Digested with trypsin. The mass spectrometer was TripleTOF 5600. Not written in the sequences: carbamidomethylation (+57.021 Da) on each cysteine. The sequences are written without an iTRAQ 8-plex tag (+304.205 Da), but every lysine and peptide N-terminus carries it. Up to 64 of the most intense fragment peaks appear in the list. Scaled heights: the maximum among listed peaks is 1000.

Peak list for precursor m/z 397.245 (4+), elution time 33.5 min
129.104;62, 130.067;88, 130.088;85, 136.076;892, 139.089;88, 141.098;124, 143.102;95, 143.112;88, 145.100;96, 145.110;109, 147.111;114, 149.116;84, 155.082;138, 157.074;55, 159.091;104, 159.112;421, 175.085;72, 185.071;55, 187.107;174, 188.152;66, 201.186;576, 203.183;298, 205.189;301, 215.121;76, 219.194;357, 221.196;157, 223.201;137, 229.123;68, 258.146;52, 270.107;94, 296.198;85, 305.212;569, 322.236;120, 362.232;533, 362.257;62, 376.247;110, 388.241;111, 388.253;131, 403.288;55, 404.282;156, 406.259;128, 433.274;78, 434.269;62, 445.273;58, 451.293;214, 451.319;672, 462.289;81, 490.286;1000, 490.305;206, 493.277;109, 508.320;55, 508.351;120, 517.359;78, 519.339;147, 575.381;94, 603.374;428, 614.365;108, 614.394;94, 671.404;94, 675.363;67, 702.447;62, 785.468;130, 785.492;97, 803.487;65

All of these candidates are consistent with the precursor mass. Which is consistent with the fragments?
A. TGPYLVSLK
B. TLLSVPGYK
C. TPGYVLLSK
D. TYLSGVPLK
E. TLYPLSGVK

Candidate B: TLLSVPGYK.

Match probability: 95%
Fragment matches: imm(Y) 136.076; intact tag 305.212; b1 406.259; y5(2+) 434.269; y1 451.319; b2 519.339; y3 671.404